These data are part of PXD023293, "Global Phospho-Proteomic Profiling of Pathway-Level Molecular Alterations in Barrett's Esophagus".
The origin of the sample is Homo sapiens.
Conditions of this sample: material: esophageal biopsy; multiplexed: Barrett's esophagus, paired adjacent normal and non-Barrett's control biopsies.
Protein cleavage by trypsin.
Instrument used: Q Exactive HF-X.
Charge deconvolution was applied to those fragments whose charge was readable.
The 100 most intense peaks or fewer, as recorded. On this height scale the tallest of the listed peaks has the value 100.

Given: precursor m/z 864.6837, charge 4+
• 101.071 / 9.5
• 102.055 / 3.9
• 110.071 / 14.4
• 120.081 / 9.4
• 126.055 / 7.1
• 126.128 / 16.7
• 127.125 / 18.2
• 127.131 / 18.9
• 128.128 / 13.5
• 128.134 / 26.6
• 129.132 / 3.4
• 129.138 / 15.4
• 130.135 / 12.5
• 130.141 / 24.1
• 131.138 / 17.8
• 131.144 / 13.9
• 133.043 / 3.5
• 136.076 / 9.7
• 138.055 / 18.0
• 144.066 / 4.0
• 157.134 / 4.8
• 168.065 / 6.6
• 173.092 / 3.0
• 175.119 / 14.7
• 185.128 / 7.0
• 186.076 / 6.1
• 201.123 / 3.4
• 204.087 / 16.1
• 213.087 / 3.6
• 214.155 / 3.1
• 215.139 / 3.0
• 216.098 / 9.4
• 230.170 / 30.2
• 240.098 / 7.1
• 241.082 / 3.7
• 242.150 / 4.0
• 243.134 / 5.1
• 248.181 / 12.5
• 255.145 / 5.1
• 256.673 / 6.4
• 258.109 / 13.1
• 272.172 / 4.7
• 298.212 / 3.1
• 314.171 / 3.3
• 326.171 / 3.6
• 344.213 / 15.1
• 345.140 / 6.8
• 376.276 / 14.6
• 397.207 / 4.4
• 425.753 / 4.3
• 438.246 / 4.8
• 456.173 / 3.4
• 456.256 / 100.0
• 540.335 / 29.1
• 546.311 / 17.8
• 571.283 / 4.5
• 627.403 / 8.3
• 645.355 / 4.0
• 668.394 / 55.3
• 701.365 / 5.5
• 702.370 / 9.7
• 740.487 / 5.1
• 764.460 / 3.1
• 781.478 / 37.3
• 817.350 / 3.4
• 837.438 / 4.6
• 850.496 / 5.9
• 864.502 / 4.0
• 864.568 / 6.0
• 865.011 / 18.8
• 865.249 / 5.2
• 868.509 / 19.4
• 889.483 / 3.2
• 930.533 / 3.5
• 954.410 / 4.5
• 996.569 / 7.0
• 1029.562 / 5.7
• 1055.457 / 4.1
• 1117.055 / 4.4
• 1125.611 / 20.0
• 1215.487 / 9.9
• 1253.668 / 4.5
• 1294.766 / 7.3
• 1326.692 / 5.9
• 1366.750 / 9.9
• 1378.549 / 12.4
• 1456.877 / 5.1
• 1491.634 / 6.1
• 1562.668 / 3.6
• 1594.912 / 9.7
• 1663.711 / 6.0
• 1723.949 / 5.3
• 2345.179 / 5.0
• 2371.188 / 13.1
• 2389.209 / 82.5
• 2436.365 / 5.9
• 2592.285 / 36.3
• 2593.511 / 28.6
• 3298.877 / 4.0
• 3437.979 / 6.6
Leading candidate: [TMT6plex]-NPVQISQEQLLALETALYC[Carbamidomethyl]THMDDPSPR (near certain, 99%)
PTMs: a TMT 6/10/11-plex tag on the N-terminus and carbamidomethylation on C19
Molecular formula: C146[13C]4H240N39[15N]O49S2
Calculated monoisotopic mass: 3454.7064 Da
Bond coverage: 21 of 27
Taxon: Homo sapiens
Residues the ladder does not order: P2-V3, L11-E14, M22-D23, P25-S26
Assigned peaks:
- y1+, 175.12
- y2+, 272.17
- y4+, 456.26
- y5+, 571.28
- y7+, 817.35
- y8+, 954.41
- y9+, 1055.46
- y10+, 1215.49
- y11+, 1378.55
- y12+, 1491.63
- y13+, 1562.67
- y14+, 1663.71
- b1+, 344.21
- b3+, 540.34
- b4+, 668.39
- b5+, 781.48
- b6+, 868.51
- b7+, 996.57
- b8+, 1125.61
- b9+, 1253.67
- b10+, 1366.75
- y2-NH3+, 255.15
- y4-H2O+, 438.25
- b6-H2O+, 850.50
- int(LA-CO), 157.13
- int(TA), 173.09
- int(LA), 185.13
- int(IS), 201.12
- int(DP), 213.09
- int(QI-CO), 214.16
- int(LE-CO), 215.14
- int(SQ), 216.10
- int(QE-H2O), 240.10
- int(QI), 242.15
- int(LE), 243.13
- int(QE), 258.11
- int(LLA), 298.21
- int(ALE), 314.17
- int(SQE), 345.14
- immonium Q, 101.07
- immonium E, 102.06
- immonium H, 110.07
- immonium C(cam), 133.04
- immonium Y, 136.08
- tag ion, 230.17
- tag reporter, 126.13
- tag reporter, 127.13
- tag reporter, 127.13
- tag reporter, 128.13
- tag reporter, 128.13
- tag reporter, 129.13
- tag reporter, 129.14
- tag reporter, 130.14
- tag reporter, 130.14
- tag reporter, 131.14
- tag reporter, 131.14